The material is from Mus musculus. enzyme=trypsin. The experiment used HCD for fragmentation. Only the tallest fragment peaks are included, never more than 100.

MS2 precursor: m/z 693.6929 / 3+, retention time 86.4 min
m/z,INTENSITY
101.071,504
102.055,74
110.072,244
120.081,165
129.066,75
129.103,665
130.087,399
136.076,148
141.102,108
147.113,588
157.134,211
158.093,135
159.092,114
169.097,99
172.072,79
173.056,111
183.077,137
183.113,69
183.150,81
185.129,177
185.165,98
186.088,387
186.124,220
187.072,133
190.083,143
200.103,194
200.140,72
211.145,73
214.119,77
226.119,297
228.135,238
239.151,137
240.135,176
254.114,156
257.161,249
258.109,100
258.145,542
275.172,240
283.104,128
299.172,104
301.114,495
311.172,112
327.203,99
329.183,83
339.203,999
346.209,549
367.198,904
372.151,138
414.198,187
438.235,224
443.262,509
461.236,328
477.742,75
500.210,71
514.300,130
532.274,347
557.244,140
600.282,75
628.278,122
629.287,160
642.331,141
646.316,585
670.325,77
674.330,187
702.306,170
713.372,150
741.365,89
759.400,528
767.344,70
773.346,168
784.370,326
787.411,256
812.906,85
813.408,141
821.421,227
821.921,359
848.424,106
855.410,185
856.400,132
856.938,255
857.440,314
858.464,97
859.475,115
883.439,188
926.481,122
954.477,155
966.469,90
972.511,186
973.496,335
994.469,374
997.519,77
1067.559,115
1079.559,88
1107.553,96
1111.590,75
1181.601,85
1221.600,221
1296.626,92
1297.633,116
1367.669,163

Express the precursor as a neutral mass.
Mass (neutral) 2078.057 Da, computed as (m/z − 1.00728) × 3.

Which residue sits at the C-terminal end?
Lysine [K].

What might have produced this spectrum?
(pyro)-QAALAGNDRNINVLNADAQK
P(correct): 99%

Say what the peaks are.
101.071 = imm. Q; 129.103 = y1-H2O; 130.087 = y1-NH3; 147.113 = y1; 183.077 = b2; 226.119 = a3; 254.114 = b3; 257.161 = y2-H2O; 258.109 = internal ADA; 258.145 = y2-NH3; 275.172 = y2; 299.172 = internal LNA; 301.114 = internal NAD; 327.203 = internal INV; 329.183 = y3-NH3; 339.203 = a4; 346.209 = y3; 367.198 = b4; 372.151 = internal NADA; 414.198 = internal LNAD; 438.235 = b5; 461.236 = y4; 532.274 = y5; 629.287 = y6-NH3; 646.316 = y6; 759.400 = y7; 812.906 = y15-NH3++; 813.408 = y15-NH3++ iso1; 821.421 = y15++; 821.921 = y15++ iso1; 848.424 = y16-NH3++; 856.938 = y16++; 857.440 = y16++ iso1; 858.464 = y8; 972.511 = y9; 994.469 = b10; 1079.559 = a11; 1107.553 = b11; 1221.600 = b12

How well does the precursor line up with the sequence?
Using the theoretical m/z of 693.6908, one obtains an error of +3.1 ppm.

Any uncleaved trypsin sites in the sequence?
No cut occurred after R9, so the count is 1.

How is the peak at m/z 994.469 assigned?
Identity of m/z 994.469: b10 - the first 10 residues (QAALAGNDRN), charge 1+.

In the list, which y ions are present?
y1, y2, y3, y4, y5, y6, y7, y8, y9, y15 and y16.